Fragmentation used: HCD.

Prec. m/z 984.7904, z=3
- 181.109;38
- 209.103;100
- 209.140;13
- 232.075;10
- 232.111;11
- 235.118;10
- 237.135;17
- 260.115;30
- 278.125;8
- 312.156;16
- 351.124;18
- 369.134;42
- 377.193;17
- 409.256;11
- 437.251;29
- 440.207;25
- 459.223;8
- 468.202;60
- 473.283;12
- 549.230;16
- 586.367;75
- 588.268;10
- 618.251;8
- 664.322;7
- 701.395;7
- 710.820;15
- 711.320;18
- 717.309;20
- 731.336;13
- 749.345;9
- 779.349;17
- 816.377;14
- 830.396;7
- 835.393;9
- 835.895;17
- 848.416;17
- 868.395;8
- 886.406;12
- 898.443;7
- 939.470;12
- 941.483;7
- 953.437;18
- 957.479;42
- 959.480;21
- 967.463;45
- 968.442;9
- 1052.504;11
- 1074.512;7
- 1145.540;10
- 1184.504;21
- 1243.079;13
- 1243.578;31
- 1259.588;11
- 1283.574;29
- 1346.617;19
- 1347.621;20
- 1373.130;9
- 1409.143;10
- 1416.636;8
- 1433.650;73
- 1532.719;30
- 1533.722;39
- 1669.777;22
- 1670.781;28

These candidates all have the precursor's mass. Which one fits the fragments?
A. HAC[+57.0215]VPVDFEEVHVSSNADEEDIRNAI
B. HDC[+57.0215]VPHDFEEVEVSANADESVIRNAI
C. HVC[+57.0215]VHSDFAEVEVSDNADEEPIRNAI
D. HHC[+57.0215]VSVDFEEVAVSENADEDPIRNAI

A, HAC[+57.0215]VPVDFEEVHVSSNADEEDIRNAI. Matched b and y ions: 21 for A, 2 for B, 3 for C and 3 for D.

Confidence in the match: 99%
Assigned peaks:
181.109 → a(2)
209.103 → b(2)
209.140 → VH-CO internal
232.075 → AC[+57.0215] internal
237.135 → VH internal
312.156 → PVD internal
351.124 → b(3)-H2O
369.134 → b(3)
440.207 → a(4)
459.223 → PVDF internal
468.202 → b(4)
473.283 → y(4)
586.367 → y(5)
588.268 → PVDFE internal
664.322 → b(6)
701.395 → y(6)
710.820 → b(12)++
711.320 → b(12)++ iso1
717.309 → PVDFEE internal
779.349 → b(7)
835.393 → y(15)++
835.895 → y(15)++ iso1
959.480 → y(8)
1074.512 → y(9)
1145.540 → y(10)
1184.504 → b(10)
1243.079 → y(22)++
1243.578 → y(22)++ iso1
1259.588 → y(11)
1283.574 → b(11)
1346.617 → y(12)
1347.621 → y(12) iso1
1416.636 → y(13)-NH3
1433.650 → y(13)
1532.719 → y(14)
1533.722 → y(14) iso1
1669.777 → y(15)
1670.781 → y(15) iso1